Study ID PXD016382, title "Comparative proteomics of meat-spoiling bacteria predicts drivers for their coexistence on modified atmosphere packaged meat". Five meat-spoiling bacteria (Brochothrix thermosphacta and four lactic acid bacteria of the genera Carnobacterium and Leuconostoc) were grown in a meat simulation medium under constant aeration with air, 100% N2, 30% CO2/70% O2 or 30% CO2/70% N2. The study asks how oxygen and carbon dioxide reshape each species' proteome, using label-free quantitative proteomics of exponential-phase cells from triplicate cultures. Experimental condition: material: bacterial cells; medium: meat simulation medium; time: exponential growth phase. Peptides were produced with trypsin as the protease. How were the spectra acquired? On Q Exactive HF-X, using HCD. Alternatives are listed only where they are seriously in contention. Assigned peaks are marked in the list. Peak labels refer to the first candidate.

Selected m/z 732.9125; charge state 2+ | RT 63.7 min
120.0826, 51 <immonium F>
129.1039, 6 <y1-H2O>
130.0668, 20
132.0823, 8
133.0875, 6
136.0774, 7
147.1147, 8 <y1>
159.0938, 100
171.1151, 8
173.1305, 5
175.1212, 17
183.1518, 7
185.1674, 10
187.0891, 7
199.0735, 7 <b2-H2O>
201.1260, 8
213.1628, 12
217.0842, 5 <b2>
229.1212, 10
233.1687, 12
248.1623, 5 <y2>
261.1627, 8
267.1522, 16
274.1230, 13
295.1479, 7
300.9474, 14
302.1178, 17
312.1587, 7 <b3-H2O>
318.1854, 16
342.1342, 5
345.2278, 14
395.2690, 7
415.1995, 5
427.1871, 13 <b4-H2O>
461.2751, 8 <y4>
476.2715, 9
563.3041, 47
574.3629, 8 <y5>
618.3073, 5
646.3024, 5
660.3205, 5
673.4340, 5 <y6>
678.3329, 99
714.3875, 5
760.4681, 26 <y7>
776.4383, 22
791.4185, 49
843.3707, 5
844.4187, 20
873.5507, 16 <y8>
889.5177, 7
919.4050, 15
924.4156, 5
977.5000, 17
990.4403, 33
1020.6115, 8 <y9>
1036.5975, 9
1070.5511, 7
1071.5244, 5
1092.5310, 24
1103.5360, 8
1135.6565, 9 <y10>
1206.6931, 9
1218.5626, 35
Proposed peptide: ESLDFLSVLNVTK
Probability correct: 0.99
Alternative assignments: none close
Modifications: none | Molecular formula: C66H109N15O22 | Mass error: +15.9 ppm | Bond coverage: 10 of 12 | Observed mass: 1463.810 Da
Another precursor seems to contribute: FFVDHSADAIDWLDSMGIR [z=3] - y1 175.12, b2 295.15, y3 345.23, y4 476.27, y5 563.30, b5 646.30, y6 678.33, y7 791.42, b8 919.41, y8 977.50, b9 990.44, y9 1092.53, b10 1103.54, b11 1218.56